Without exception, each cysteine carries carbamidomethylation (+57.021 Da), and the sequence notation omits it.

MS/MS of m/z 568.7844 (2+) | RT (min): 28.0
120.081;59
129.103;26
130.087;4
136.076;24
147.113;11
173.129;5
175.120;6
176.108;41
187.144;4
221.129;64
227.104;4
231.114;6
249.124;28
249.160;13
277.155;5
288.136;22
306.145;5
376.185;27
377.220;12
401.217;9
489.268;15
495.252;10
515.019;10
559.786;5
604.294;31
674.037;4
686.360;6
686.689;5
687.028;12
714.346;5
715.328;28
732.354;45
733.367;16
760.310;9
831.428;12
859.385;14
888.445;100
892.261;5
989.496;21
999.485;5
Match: FTGVQDINDK (firm, 99%)
Molecular formula: C49H77N13O18
Precursor mass error: +2.9 ppm
Share of listed intensity explained: 72%
Cleavages seen: 8 of 9
Protein: Tartrate-resistant acid phosphatase type 5 (ACP5, P13686)
Observed mass: 1135.554 Da
Stretches of unproven order: N8-D9
Fragment matches: 120.081: imm F, 129.103: y1-H2O, 130.087: y1-NH3, 147.113: y1, 221.129: a2, 231.114: b2-H2O, 249.124: b2, 288.136: b3-H2O, 306.145: b3, 376.185: y3, 489.268: y4, 495.252: y9 2+, 559.786: precursor-H2O 2+, 604.294: y5, 714.346: y6-H2O, 715.328: y6-NH3, 732.354: y6, 831.428: y7, 888.445: y8, 989.496: y9

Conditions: The sample derives from Homo sapiens. Fragmentation was done with HCD.